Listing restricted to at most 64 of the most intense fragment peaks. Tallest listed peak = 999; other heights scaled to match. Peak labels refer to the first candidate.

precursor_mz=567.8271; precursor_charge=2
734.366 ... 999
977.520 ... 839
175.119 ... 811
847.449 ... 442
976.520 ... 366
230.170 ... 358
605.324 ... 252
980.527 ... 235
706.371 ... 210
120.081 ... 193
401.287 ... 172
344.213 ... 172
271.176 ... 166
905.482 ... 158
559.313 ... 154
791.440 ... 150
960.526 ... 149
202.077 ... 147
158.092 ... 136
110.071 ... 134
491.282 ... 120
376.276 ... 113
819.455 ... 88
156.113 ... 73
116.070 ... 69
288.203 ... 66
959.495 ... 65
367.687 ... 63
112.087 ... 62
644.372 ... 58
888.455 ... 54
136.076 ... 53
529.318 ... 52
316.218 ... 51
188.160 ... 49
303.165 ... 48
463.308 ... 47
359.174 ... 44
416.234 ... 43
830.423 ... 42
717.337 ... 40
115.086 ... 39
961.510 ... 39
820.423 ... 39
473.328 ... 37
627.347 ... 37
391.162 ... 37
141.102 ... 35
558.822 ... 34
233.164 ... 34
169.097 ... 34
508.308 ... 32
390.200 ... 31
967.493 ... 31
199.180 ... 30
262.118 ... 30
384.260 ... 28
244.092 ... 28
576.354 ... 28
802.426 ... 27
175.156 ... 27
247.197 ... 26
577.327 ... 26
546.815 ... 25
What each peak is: 112.087: Imm-R-NH3, 120.081: Imm-F, 158.092: y1-NH3, 175.119: y1, 230.170: tag ion, 244.092: NE internal, 262.118: FN internal, 271.176: y2-NH3, 288.203: y2, 316.218: a1, 344.213: b1, 384.260: y3-NH3, 391.162: FNE internal, 401.287: y3, 491.282: b2, 558.822: p-H2O²⁺, 559.313: p-NH3²⁺, 577.327: a3, 605.324: b3, 627.347: y5-NH3, 644.372: y5, 706.371: a4, 717.337: b4-NH3, 734.366: b4, 791.440: y6, 819.455: a5, 830.423: b5-NH3, 847.449: b5, 960.526: b6
Ranked matches: {"(tmt)-NFNEILR": "low, 50%", "(tmt)-NFNEIIR": "low, 50%"}

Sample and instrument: The sample was sourced from Chryseobacterium sp. P567. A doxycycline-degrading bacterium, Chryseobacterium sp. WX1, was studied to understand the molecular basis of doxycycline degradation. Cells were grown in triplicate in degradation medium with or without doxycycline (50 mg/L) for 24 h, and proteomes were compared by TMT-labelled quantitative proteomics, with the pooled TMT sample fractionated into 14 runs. Proteolytic enzyme: trypsin. Data were collected with HCD fragmentation on Orbitrap Exploris 480.